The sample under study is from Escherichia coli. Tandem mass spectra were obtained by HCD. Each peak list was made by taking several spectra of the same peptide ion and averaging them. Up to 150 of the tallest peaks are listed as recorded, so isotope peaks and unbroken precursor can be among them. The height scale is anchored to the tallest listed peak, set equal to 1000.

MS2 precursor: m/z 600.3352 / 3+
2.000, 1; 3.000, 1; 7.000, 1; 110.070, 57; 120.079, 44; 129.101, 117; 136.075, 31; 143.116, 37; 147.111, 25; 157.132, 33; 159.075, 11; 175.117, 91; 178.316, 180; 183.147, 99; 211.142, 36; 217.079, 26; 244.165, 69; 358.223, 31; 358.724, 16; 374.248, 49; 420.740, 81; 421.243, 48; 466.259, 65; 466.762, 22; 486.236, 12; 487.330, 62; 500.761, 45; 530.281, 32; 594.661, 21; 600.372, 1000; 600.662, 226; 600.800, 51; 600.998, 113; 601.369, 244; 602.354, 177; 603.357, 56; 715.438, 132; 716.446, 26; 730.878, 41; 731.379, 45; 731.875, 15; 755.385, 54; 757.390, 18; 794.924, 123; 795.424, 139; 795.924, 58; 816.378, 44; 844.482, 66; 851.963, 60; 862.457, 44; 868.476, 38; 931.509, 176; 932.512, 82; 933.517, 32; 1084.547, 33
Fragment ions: 175.117 [y1] | 374.248 [y3] | 487.330 [y4] | 244.165 [y4²⁺] | 602.354 [y5] | 715.438 [y6] | 358.223 [y6²⁺] | 844.482 [y7] | 931.509 [y8] | 466.259 [y8²⁺] | 730.878 [y13²⁺] | 794.924 [y14²⁺] | 530.281 [y14³⁺] | 211.142 [b2] | 755.385 [b7] | 868.476 [b8] | 1084.547 [b10] | 183.147 [a2] | 594.661 [precursor-NH3³⁺] | 159.075 [int TG] | 217.079 [int SE] | 358.724 [y6²⁺ isotope] | 466.762 [y8²⁺ isotope] | 603.357 [y5 isotope] | 716.446 [y6 isotope] | 731.379 [y13²⁺ isotope] | 731.875 [y13²⁺ 2nd isotope] | 795.424 [y14²⁺ isotope] | 795.924 [y14²⁺ 2nd isotope] | 932.512 [y8 isotope] | 933.517 [y8 2nd isotope]
Peptide call: PLKEETGISELDIAKR [secure]
Elemental formula: C78H135N21O27
Bond coverage: 10 of 15
Protein's organism: Escherichia coli
Residues whose order the peaks leave open: P1-L2, E4-G7, A14-K15